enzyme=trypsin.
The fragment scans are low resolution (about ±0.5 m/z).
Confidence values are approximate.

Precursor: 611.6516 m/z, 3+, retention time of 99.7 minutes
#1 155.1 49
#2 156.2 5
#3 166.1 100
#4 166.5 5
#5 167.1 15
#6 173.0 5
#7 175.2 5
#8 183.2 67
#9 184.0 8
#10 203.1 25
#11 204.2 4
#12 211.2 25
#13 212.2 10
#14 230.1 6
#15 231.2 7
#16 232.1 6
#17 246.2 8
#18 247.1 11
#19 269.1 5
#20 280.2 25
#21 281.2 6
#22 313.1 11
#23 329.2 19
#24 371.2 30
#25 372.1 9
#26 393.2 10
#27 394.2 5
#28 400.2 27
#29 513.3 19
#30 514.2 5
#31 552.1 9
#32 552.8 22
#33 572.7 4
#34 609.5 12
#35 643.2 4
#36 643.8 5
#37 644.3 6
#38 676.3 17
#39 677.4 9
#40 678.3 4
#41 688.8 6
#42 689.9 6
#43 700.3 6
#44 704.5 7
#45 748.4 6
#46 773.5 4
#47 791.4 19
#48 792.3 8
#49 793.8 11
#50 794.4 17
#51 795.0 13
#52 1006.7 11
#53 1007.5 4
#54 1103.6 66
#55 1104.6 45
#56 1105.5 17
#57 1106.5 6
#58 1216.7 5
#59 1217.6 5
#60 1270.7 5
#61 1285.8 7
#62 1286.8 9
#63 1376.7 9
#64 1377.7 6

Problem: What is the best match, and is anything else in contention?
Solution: VM[Oxidation]PIC[Carbamidomethyl]LPSKDYIAPGR, 0.99

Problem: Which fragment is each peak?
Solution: 175.2 y(1), 247.1 b(2), 329.2 y(3), 400.2 y(4), 513.3 y(5), 514.2 y(5) isotope, 552.8 y(10) 2+, 676.3 y(6), 677.4 y(6) isotope, 688.8 y(12) 2+, 791.4 y(7), 792.3 y(7) isotope, 794.4 y(14) 2+, 1103.6 y(10), 1104.6 y(10) isotope, 1216.7 y(11), 1376.7 y(12), 1377.7 y(12) isotope